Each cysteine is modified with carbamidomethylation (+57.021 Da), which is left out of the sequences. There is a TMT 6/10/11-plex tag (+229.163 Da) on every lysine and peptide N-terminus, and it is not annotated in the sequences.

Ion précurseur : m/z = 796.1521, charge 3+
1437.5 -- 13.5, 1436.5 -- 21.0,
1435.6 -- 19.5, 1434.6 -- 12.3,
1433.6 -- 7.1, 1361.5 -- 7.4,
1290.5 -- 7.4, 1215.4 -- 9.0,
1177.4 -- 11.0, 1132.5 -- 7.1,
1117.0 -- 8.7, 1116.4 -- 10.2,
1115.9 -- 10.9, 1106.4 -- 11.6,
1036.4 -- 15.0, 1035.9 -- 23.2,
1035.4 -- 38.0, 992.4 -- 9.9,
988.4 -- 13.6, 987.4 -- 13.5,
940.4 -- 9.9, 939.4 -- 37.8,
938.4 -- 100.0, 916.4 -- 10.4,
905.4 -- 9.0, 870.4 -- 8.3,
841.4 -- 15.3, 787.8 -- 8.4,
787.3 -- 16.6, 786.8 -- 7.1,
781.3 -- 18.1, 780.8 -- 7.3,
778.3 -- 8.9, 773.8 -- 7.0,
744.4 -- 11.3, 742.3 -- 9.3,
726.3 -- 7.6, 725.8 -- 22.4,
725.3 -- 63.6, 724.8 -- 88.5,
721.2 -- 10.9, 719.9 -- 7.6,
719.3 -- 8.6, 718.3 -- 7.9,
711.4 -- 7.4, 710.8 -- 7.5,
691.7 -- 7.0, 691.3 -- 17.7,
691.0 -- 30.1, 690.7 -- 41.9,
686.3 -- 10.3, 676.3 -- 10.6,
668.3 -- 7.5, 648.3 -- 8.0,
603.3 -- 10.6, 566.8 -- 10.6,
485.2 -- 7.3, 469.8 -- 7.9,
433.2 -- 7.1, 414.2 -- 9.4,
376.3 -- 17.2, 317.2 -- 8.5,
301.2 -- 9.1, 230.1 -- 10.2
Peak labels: b1 (317.2), y1 (376.3), b2 (414.2), y7++ (469.8), y8++ (648.3), y18+++ (690.7), y10++ (719.3), b12++ (724.8), y5 (744.4), b7 (781.3), y6 (841.4), b15++ (870.4), y7 or y16++ (938.4), y17++ (987.4), y18++ (1035.4)
Peptide: SPPGAAAPAAAKPPPLSAK
Chance of being right: 99%
Mods: only the fixed ones
Share of listed intensity explained: 39%
Taxon: Bos taurus
Order not fixed by the main ion series: P3-A7, P8-A9, L16-A18

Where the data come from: Organisms in this study: Homo sapiens and Bos taurus. The study maps C-terminal cyclic imide post-translational modifications in proteins and tests whether the E3 ligase adaptor cereblon recognises them as degrons. Proteomes of tissues (red blood cells, bovine lens) and human cell lines were profiled by TMT-labelled quantitative proteomics to see how cereblon regulates these modifications globally. Digestion was done with trypsin. Recorded with CID fragmentation (instrument: Orbitrap Fusion Lumos). Fragments were measured at unit resolution, so match them within 0.5 m/z.